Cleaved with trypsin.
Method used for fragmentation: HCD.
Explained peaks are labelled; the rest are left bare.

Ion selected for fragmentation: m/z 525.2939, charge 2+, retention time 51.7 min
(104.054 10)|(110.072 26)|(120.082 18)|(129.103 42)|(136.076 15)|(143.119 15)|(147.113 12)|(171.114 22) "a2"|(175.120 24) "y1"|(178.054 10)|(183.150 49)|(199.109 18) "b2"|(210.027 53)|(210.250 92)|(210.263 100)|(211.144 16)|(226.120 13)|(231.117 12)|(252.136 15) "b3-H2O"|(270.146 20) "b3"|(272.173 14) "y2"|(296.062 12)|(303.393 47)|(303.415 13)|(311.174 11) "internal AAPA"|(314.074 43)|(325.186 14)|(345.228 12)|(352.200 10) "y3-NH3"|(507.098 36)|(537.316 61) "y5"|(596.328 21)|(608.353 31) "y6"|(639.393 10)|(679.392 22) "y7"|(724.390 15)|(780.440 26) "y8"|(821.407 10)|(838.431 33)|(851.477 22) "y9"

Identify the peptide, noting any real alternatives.
TPATAAPAPPR
Certainty: almost certain, 99%

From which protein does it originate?
Synapsin (Syn, Q24546), residues 70 to 80.

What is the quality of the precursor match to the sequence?
The m/z calculates to 525.2905, so the error is +6.4 ppm.

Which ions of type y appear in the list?
y1, y2, y5, y6, y7, y8 and y9.

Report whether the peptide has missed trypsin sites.
No missed sites.